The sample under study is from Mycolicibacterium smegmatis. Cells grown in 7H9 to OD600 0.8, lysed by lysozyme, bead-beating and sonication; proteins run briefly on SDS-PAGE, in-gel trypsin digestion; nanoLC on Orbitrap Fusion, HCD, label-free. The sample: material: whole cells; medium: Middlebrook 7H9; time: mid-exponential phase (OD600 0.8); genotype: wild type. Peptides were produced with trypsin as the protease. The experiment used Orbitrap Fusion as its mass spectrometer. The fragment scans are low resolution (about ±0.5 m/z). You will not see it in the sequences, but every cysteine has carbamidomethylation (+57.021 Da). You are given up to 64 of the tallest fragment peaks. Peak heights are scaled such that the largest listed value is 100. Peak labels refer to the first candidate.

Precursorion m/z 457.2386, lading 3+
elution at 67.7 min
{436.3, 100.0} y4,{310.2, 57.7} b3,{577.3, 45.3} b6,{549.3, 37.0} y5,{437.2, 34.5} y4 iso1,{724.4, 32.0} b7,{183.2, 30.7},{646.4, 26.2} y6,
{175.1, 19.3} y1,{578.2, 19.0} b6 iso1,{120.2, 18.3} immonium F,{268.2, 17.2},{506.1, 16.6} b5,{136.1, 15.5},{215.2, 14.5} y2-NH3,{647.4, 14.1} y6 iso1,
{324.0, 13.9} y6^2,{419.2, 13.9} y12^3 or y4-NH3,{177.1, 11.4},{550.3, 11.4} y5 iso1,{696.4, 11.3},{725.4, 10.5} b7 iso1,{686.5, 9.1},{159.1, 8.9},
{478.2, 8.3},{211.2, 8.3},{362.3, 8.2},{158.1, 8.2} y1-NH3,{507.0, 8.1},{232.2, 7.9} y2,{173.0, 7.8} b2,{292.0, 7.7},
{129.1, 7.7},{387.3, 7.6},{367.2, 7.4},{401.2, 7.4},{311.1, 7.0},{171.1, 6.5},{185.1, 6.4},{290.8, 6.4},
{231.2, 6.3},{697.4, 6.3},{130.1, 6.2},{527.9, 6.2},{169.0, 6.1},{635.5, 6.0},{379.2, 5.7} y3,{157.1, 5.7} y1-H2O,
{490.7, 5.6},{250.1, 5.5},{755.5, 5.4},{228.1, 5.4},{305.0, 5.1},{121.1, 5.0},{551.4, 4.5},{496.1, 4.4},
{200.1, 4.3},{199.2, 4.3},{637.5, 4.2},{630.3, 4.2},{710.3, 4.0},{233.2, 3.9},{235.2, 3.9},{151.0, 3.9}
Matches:
1. DGHPVAFPIGFGR | 0.99
PTMs: none | Monoisotopic mass: 1368.6939 Da | Explained intensity: 63% | Bonds covered: 10 of 12 | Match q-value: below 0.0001 | Source protein: Pyridoxamine 5'-phosphate oxidase-related, FMN-binding protein (MSMEI_4848, I7G6H0) | Location: 42-54 | Measured neutral mass: 1368.694 Da